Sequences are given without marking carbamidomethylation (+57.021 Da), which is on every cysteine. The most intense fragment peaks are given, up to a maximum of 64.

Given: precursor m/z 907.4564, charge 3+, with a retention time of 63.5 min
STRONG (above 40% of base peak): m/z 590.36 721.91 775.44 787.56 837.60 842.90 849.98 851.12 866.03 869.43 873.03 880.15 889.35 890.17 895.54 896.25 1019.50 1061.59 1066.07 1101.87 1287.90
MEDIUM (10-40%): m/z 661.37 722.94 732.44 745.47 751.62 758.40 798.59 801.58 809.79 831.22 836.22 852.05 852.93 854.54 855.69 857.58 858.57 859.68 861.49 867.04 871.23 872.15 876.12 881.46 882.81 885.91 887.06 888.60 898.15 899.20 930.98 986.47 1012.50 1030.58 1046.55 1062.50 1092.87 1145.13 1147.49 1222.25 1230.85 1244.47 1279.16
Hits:
1) VSSVFHQAFVEVNEQGTEAAASTAIK (prob. 0.99)
Chemical formula: C119H186N32O41
Calculated mass: 2719.3453 Da
Mass error: +0.8 ppm
Intensity explained: 26%
Order not fixed by the main ion series: V1-V10, V12-E14, T23-I25
Peak identities:
mz,ion
590.36,y6
661.37,y7
732.44,y8
745.47,y15^2+
787.56,b14^2+
809.79,y16^2+
861.49,y9
880.15,b16^2+
1019.50,y11
1030.58,b19^2+
1066.07,b20^2+
1101.87,b21^2+
1145.13,b22^2+
1147.49,y12
1287.90,b25^2+

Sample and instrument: Protein cleavage by trypsin. These are CID spectra. MS2 resolution: low (0.5 m/z tolerance).